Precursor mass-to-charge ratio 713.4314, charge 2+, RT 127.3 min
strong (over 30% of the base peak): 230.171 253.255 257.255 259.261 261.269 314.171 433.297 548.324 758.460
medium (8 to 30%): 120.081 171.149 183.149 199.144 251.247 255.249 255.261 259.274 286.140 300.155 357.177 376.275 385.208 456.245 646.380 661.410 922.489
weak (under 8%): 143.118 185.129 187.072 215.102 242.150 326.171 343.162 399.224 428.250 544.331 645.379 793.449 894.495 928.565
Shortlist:
* VVDALGIPIDGK[TMT6plex], probability 99%
Molecular formula: C62[13C]4H113N14[15N]O19 | Theoretical neutral mass: 1424.8442 Da | Intensity explained: 52% | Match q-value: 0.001 | Source protein: ATP synthase subunit alpha (MGAL_10B056553, A0A8B6CRC1) | Precursor neutral mass: 1424.848 Da | Residues whose order the peaks leave open: G6-I7
Ion assignments:
mz,ion
171.149,a2
199.144,b2
230.171,intact tag
242.150,internal-ALG
286.140,internal-VDA
300.155,internal-DAL
314.171,b3
326.171,internal-PID
357.177,internal-DALG
376.275,y1
385.208,b4
399.224,internal-VDAL
433.297,y2
548.324,y3
661.410,y4
758.460,y5
928.565,y7

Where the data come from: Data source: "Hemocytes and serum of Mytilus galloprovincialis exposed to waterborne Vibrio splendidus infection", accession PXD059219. Species of origin: Mytilus galloprovincialis. Sample conditions: run type: fraction series; material: hemocytes; tmt mix: 5 control and 5 Vibrio splendidus infected pools; fraction: high pH fraction 4. The proteins had been digested by trypsin. The data come from LTQ Orbitrap Elite.